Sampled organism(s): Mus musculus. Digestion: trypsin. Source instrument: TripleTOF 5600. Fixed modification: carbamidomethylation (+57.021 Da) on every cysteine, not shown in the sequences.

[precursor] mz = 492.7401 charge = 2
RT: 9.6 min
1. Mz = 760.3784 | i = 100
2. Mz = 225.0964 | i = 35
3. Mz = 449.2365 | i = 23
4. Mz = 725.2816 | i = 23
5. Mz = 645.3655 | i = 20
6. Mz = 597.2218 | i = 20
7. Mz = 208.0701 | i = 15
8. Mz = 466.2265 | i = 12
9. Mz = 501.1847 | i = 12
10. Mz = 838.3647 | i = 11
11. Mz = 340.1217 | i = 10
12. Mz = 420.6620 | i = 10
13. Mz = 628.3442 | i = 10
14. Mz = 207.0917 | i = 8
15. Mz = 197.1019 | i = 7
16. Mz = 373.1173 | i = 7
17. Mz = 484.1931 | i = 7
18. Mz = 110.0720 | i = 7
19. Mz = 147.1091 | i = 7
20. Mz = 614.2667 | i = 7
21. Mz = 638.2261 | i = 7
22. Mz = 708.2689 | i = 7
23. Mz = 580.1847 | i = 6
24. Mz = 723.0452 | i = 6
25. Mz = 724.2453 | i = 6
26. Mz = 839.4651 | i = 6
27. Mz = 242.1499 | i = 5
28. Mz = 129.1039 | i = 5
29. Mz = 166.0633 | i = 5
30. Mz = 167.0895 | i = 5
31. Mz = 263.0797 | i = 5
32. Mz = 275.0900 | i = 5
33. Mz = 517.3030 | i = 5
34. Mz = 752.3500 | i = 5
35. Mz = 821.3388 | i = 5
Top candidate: SHDQEQLK, high
Molecular formula: C40H65N13O16
Theoretical neutral mass: 983.4672 Da
Mass error: -1.6 ppm
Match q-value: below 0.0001
Protein match: Acyl-coenzyme A synthetase ACSM3, mitochondrial (Acsm3, Q3UNX5)
Residues: 526-533
Neutral mass: 983.466 Da
Ion assignments: 147.1091 is y1, 760.3784 is y6, 225.0964 is b2, 340.1217 is b3, 597.2218 is b5, 725.2816 is b6, 838.3647 is b7, 821.3388 is b7-NH3, 197.1019 is a2, 242.1499 is internal QL, 110.0720 is immonium H